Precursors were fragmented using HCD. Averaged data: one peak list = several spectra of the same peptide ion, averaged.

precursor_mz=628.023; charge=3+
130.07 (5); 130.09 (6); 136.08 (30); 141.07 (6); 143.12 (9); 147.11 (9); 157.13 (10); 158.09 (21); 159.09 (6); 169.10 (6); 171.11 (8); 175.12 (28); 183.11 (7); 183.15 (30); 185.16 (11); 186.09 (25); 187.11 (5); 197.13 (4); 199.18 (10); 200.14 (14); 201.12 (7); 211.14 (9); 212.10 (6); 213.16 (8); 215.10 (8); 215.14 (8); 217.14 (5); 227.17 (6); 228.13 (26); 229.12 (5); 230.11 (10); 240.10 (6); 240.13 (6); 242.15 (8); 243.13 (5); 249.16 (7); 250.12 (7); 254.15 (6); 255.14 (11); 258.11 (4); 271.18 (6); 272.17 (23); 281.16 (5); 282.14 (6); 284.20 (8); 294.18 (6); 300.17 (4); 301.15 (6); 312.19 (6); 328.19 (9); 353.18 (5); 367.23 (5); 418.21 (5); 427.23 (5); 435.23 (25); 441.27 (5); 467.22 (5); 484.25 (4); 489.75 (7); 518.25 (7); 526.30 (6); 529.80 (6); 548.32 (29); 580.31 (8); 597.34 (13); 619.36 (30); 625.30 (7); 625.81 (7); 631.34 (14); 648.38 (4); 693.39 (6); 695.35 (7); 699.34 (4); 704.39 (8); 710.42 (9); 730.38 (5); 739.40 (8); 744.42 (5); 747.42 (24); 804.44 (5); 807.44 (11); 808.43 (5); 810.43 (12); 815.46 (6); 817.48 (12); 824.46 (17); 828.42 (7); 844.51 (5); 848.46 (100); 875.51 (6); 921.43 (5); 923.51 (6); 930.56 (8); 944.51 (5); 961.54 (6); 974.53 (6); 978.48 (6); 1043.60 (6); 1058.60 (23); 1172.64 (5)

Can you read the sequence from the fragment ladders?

Precursor m/z = 628.023, charge = 3+, neutral mass = 1881.047 Da.

Take water plus a proton (19.018) as the start and read the y series from the C-terminus:
y1 175.12: +156.10 = R
y2 272.17: +97.05 = P
y3 435.23: +163.06 = Y
y4 548.32: +113.09 = L/I
y5 619.36: +71.04 = A
y6 747.42: +128.06 = Q
y7 848.46: +101.04 = T
y8 961.54: +113.08 = L/I
y9 1058.60: +97.06 = P
y10 1172.64: +114.04 = N
What is left from the last y ion to MH+: 709.41 = residues left unassigned

b ions in order from the N-terminus, measured from a proton (1.007):
b2 186.09: +185.08 = tentatively A + N, or G + Q, order unknown
b4 427.23: +241.14 = tentatively L/I + Q, order unknown
b5 484.25: +57.02 = G
b6 597.34: +113.09 = L/I
b7 710.42: +113.08 = L/I
b8 824.46: +114.04 = N

The steps fix <185.08><241.14>GLLNPLTQALYPR, where a mass stands for residues that they leave open. Mass does not tell L from I, so L stands for either.

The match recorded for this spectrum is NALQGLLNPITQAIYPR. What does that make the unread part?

The gap of 185.08 is NA, calculated 185.080.
The gap of 241.14 is LQ, calculated 241.143.
Total: 1881.047 Da calculated, 1881.047 Da from the precursor.

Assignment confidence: confident
Fragment ions:
ion	m/z
y1	175.12
y2	272.17
y3	435.23
y4	548.32
y5	619.36
y6	747.42
y7	848.46
y8	961.54
y9	1058.60
y9^2	529.80
y10	1172.64
b2	186.09
b4	427.23
b5	484.25
b6	597.34
b7	710.42
b8	824.46
y2-17	255.14
y3-17	418.21
y6-17	730.38
y16-18^2	875.51
b3-18	281.16
b3-17	282.14
b5-17	467.22
b6-17	580.31
b7-17	693.39
b8-17	807.44
a2	158.09
a3	271.18
int. GL-28	143.12
int. GL	171.11
int. PI-28	183.15
int. IT-18	197.13
int. LL-28	199.18
int. LN-28	200.14
int. PI	211.14
int. NP	212.10
int. IT	215.14
int. LL	227.17
int. LN	228.13
int. TQ	230.11
int. LQ	242.15
int. GLL	284.20
int. PIT-18	294.18
int. TQA	301.15
int. PIT	312.19
Y immonium	136.08